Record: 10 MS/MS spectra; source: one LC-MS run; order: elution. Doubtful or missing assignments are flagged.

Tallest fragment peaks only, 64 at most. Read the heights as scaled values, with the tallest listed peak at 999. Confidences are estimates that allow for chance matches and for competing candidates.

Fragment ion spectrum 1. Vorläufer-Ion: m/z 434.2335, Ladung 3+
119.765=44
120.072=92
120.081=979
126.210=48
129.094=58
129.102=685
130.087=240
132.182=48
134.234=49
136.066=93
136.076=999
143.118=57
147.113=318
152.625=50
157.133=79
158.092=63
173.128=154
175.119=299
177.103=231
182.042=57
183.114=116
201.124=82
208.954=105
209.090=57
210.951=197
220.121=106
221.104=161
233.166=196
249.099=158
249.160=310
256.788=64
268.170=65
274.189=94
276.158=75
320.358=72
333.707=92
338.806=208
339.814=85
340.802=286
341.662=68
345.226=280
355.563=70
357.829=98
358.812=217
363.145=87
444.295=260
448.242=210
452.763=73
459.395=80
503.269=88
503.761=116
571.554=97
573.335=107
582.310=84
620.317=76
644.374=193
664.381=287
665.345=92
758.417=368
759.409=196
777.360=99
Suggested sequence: YIQHNAEVAVR as its M+1 isotope
Certainty: 99%
Close rivals: none found
Molecular formula: C57H90N18O17; Calculated mass: 1298.6731 Da
Annotation: 136.076 Y immonium; 158.092 y1-NH3; 175.119 y1; 249.160 a2; 274.189 y2; 345.226 y3; 444.295 y4; 448.242 y8^2; 503.269 y9-H2O^2; 503.761 y9-NH3^2; 573.335 y5; 644.374 y6; 758.417 y7

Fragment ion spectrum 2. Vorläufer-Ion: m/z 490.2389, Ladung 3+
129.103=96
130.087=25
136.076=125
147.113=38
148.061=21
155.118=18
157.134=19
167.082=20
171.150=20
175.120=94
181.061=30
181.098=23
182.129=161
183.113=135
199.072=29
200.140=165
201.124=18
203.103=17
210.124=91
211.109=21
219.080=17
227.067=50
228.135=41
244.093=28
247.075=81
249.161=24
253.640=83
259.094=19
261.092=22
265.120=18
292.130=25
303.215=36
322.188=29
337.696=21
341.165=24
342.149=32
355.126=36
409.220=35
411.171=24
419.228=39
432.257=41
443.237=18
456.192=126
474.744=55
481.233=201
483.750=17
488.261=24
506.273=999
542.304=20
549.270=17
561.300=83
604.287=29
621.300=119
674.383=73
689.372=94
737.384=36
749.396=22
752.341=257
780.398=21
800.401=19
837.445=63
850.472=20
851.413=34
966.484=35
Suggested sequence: EDQQEYLEEKR as its M+2 isotope
Certainty: 90%
Close rivals: none found
Molecular formula: C61H95N17O25; Calculated mass: 1465.6685 Da
Annotation: 136.076 Y immonium; 175.120 y1; 227.067 b2-H2O; 303.215 y2; 337.696 y5^2; 355.126 b3-H2O; 419.228 y6^2; 432.257 y3; 474.744 y7-H2O^2; 483.750 y7^2; 561.300 y4; 674.383 y5; 837.445 y6; 966.484 y7

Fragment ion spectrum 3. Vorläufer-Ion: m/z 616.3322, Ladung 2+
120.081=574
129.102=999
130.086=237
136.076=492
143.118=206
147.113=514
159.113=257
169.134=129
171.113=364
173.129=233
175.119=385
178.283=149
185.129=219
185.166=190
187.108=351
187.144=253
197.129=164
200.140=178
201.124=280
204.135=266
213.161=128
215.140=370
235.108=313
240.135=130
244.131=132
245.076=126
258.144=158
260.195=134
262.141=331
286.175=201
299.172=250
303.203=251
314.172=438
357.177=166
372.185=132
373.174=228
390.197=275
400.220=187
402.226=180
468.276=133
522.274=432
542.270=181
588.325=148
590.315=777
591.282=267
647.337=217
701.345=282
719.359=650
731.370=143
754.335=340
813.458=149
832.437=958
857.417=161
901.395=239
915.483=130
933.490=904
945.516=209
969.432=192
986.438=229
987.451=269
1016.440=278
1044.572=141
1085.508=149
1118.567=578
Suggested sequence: LGQTLESLQN(+0.98)K
Certainty: 99%
Close rivals: none found
Molecular formula: C52H90N14O20; Calculated mass: 1230.6456 Da; Precursor error: +3.5 ppm
Annotation: 129.102 y1-H2O; 130.086 y1-NH3; 143.118 a2; 147.113 y1; 171.113 b2; 244.131 y2-H2O; 262.141 y2; 299.172 b3; 357.177 int LQN(+0.98); 372.185 y3-H2O; 373.174 y3-NH3; 390.197 y3; 400.220 b4; 522.274 y9-H2O^2; 590.315 y5; 701.345 y6-H2O; 719.359 y6; 832.437 y7; 915.483 y8-H2O; 933.490 y8; 1118.567 y10

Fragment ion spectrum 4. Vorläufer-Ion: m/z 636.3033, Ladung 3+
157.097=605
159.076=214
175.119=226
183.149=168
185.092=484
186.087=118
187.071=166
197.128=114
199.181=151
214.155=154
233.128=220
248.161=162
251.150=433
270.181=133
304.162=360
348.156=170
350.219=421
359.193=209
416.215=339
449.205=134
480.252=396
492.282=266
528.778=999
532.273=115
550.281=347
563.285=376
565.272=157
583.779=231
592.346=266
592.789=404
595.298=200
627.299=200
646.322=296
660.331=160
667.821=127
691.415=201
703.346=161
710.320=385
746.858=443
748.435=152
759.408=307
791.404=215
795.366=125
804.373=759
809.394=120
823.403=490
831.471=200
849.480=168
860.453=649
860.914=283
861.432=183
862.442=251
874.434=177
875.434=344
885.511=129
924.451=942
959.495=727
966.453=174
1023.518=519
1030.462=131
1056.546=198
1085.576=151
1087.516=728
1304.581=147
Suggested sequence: DALN(+0.98)SAMEEEIKRDER
Certainty: 90%
Close rivals: none found
Molecular formula: C76H127N23O32S; Calculated mass: 1905.8738 Da; Precursor error: +7.5 ppm
Annotation: 159.076 a2; 175.119 y1; 187.071 b2; 304.162 y2; 528.778 y8-H2O^2; 667.821 y10^2; 703.346 y11^2; 746.858 y12^2; 795.366 y13-H2O^2; 804.373 y13^2; 860.914 y14^2; 1056.546 y8-H2O

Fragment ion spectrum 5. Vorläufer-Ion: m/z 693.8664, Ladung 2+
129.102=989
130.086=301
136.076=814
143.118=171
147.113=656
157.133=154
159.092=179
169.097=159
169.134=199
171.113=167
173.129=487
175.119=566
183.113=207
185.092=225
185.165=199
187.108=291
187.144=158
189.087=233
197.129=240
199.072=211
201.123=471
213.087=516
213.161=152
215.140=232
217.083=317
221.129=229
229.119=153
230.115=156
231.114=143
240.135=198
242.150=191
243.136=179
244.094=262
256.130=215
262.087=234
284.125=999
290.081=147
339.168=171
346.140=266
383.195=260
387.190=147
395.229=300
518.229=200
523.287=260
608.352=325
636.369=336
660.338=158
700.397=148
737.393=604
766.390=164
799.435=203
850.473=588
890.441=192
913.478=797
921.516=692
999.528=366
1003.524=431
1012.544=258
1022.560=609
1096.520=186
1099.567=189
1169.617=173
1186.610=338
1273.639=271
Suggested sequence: DTFTALEAAYKR as its M+1 isotope
Certainty: 90%
Close rivals: none found
Molecular formula: C62H96N16O20; Calculated mass: 1384.6987 Da
Annotation: 136.076 Y immonium; 175.119 y1; 189.087 a2; 199.072 b2-H2O; 217.083 b2; 346.140 b3-H2O; 518.229 b5-H2O; 608.352 y5; 737.393 y6; 850.473 y7; 921.516 y8; 1022.560 y9; 1169.617 y10

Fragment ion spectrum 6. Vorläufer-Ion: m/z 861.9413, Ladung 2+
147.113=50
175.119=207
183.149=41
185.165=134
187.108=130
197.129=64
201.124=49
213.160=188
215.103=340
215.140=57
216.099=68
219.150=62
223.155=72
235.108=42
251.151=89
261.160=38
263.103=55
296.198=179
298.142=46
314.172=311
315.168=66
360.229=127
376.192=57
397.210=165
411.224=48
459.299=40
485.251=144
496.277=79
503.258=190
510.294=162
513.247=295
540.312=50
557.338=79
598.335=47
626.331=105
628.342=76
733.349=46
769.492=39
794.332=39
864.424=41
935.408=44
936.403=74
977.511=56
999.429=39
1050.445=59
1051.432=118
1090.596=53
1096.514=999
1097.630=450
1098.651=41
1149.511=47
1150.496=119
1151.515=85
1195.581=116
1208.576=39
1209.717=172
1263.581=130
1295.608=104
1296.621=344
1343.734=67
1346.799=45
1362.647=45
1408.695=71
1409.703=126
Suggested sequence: DVVITVPSFFN(+0.98)QAER
Certainty: 95%
Close rivals: none found
Molecular formula: C78H119N19O25; Calculated mass: 1721.8625 Da; Precursor error: +3.2 ppm
Annotation: 175.119 y1; 185.165 int VI-CO; 187.108 a2; 197.129 int VP; 201.124 int TV; 213.160 int VI; 215.103 b2; 215.140 int IT; 235.108 int SF; 263.103 int FN(+0.98); 314.172 b3; 485.251 y4-H2O; 503.258 y4; 510.294 b5-H2O; 1096.514 y9; 1195.581 y10; 1296.621 y11; 1409.703 y12

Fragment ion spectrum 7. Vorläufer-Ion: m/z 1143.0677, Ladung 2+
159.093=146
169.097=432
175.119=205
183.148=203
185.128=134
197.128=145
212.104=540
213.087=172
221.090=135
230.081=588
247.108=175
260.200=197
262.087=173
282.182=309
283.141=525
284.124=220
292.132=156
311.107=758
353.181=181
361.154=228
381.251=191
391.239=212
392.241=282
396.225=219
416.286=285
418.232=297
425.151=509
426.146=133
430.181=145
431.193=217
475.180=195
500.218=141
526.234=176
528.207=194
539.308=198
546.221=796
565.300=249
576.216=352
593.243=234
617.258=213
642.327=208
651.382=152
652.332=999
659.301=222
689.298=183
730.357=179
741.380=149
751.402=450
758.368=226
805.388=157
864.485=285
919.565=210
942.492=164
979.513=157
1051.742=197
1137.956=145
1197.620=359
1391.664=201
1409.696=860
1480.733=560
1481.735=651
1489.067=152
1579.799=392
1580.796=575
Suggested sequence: none found

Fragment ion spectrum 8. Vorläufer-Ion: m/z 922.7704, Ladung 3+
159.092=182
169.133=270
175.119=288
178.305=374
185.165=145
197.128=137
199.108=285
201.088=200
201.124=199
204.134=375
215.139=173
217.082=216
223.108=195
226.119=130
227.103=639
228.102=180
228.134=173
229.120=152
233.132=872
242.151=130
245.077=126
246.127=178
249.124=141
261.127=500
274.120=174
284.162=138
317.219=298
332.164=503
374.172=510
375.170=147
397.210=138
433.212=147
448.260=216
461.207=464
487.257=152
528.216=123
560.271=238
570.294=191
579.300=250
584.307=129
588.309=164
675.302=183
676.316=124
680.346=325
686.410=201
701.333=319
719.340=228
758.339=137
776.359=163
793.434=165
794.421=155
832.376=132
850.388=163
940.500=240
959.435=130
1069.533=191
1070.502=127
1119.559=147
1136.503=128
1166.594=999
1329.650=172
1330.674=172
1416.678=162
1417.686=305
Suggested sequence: M(+15.99)IAEVDTTN(+0.98)SGTISYPEFLTMMLGK
Certainty: 80%
Close rivals: M(+15.99)IAEVDTTNSGTISYPEFLTMMLGK as its M+1 isotope (confidence 10%)
The extra dalton could be deamidation or an isotope peak.
Annotation (first sequence): 197.128 b2-CH4SO; 199.108 int PE-CO; 201.088 int AE; 201.124 int IS; 204.134 y2; 215.139 int TI; 217.082 int DT; 227.103 int PE; 229.120 int EV; 233.132 a2; 261.127 b2; 317.219 y3; 332.164 b3; 374.172 int PEF; 397.210 b4-CH4SO; 433.212 a4; 448.260 y4; 461.207 b4; 487.257 int PEFL; 560.271 b5; 579.300 y5; 675.302 b6; 680.346 y6; 719.340 int PEFLTM; 758.339 b7-H2O; 776.359 b7; 793.434 y7; 940.500 y8; 1069.533 y9; 1166.594 y10; 1329.650 y11; 1416.678 y12

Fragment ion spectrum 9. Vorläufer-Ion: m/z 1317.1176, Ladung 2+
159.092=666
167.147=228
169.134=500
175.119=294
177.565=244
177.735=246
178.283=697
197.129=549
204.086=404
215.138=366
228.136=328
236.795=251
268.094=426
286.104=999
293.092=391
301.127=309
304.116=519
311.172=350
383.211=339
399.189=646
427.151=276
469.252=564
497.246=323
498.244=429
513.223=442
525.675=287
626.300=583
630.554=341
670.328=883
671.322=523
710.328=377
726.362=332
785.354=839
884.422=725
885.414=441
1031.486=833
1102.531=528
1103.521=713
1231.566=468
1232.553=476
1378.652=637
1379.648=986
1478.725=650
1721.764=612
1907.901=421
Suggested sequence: DSTLNPVWNEVFEAFVDNSHGQK
Certainty: 90%
Close rivals: none found
Molecular formula: C117H169N31O39; Calculated mass: 2632.2194 Da; Precursor error: +0.5 ppm
Annotation: 159.092 W immonium; 169.134 int PV-CO; 197.129 int PV; 215.138 int TL; 228.136 int LN; 286.104 b3-H2O; 301.127 int WN; 304.116 b3; 311.172 int NPV; 399.189 b4-H2O; 469.252 y4; 513.223 b5-H2O; 670.328 y6; 710.328 b7-NH3; 785.354 y7; 884.422 y8; 1031.486 y9; 1102.531 y10; 1231.566 y11; 1378.652 y12; 1379.648 y12+i

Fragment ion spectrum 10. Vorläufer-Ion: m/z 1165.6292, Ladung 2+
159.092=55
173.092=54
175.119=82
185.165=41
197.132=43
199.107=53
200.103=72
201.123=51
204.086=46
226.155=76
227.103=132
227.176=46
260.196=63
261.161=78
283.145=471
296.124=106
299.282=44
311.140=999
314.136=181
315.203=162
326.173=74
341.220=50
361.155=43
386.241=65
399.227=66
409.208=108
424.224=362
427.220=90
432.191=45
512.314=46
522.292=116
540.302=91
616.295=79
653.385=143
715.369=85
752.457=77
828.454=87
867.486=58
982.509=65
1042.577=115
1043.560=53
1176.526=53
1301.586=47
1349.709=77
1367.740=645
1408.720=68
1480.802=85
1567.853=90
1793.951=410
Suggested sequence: YFILPESLPLDTLLVDDAPKA
Certainty: 99%
Close rivals: none found
Molecular formula: C110H172N22O33; Calculated mass: 2329.2457 Da; Precursor error: -0.8 ppm
Annotation: 199.107 int PE-CO; 201.123 y2-NH3; 226.155 int PK; 227.103 int PE; 227.176 int IL; 261.161 int FI; 283.145 a2; 296.124 int PES-H2O; 311.140 b2; 314.136 int PES; 315.203 y3; 326.173 int PLD; 386.241 y4; 424.224 b3; 427.220 int LPES; 540.302 int PLDTL; 616.295 y6; 653.385 int PLDTLL; 715.369 y7; 828.454 y8; 1042.577 y10; 1367.740 y13; 1567.853 y15; 1793.951 y17

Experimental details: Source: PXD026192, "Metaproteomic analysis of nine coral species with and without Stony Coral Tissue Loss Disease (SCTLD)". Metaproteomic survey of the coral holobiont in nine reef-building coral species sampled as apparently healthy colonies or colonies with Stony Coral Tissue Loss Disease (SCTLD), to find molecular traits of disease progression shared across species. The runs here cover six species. Coral skeleton with tissue was lysed in 5% SDS by brushing and tip sonication, then reduced (DTT), alkylated (CAA) and trypsin-digested on micro S-traps; label-free bottom-up LC-MS/MS on an Orbitrap Fusion Lumos. Sample details: organism: Pseudodiploria clivosa; material: coral nubbin (tissue with skeleton). Cleaved with trypsin. Instrument for these spectra: Orbitrap Fusion Lumos.